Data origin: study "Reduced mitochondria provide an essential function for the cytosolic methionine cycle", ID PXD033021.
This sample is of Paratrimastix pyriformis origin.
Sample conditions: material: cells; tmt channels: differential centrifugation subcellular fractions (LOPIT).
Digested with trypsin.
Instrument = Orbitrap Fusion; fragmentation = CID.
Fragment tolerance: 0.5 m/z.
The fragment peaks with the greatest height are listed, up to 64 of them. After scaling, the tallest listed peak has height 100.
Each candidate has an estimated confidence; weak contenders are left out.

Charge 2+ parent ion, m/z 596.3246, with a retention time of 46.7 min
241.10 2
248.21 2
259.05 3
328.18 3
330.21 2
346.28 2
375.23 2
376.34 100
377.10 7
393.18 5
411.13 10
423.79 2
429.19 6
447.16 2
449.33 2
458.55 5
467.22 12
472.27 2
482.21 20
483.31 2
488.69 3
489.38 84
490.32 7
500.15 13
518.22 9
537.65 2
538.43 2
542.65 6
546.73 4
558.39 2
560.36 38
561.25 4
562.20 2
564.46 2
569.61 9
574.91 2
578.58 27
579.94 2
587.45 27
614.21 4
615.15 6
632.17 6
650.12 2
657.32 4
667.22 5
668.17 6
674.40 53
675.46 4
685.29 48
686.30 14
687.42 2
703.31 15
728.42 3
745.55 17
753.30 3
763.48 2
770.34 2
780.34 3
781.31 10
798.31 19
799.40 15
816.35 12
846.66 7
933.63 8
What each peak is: 376.34 y1+, 489.38 y2+, 674.40 y4+, 685.29 b7-H2O+, 560.36 y3+, 587.45 precursor-H2O++, 798.31 b8-H2O+, 745.55 y5+, 703.31 b7+, 500.15 b5-H2O+, 816.35 b8+, 467.22 y7++, 518.22 b5+, 933.63 y7+, 846.66 y6+, 632.17 b6+, 615.15 b6-NH3+, 429.19 b4-H2O+, 614.21 b6-H2O+, 561.25 y3+ M+1, 675.46 y4+ M+1, 259.05 b2+, 328.18 b3-H2O+, 728.42 y5-NH3+, 346.28 b3+, 423.79 y6++, 447.16 b4+, 241.10 b2-H2O+
Possible peptides:
1) EESTANALK[TMT6plex] (0.99)
Mods: a TMT 6/10/11-plex tag on K9 | Matched intensity: 72% | Cleavages seen: 7 of 8 | Source protein: Small subunit ribosomal protein S14e (PAPYR_1246, A0ABQ9YMN4) | Residues: 19-27 | Organism: Paratrimastix pyriformis